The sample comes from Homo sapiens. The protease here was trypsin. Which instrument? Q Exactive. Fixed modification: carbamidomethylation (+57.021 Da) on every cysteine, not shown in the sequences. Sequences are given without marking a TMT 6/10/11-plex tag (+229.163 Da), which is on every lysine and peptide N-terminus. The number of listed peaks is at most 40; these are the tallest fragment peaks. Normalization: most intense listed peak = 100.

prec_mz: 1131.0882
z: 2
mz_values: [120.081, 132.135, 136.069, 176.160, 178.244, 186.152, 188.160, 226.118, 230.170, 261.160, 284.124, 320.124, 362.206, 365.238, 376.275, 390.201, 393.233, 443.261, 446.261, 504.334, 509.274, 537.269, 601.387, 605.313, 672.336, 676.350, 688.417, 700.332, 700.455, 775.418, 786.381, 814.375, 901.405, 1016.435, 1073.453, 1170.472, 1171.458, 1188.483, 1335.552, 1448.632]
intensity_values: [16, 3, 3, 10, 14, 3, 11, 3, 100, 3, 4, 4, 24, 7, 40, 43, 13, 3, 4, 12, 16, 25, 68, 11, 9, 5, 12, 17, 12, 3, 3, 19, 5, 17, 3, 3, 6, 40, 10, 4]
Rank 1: CFYNSDGDFLIVPQK
Estimated probability: 99%
Modified residues: only the fixed ones; Molecular formula: C98[13C]8H159N21[15N]2O29S; Precursor error: +0.6 ppm; Share of listed intensity explained: 82%; Cleavages seen: 14 of 14; Protein: Homogentisate 1,2-dioxygenase (HGD, Q93099); Precursor neutral mass: 2260.162 Da
Matched peaks: 376.275 (y1), 504.334 (y2), 601.387 (y3), 700.455 (y4), 390.201 (b1), 537.269 (b2), 700.332 (b3), 814.375 (b4), 901.405 (b5), 1016.435 (b6), 1073.453 (b7), 1188.483 (b8), 1335.552 (b9), 1448.632 (b10), 1170.472 (b8-H2O), 1171.458 (b8-NH3), 362.206 (a1), 509.274 (a2), 672.336 (a3), 786.381 (a4), 226.118 (int PQ), 261.160 (int FL), 320.124 (int GDF), 120.081 (imm. F), 230.170 (tag ion)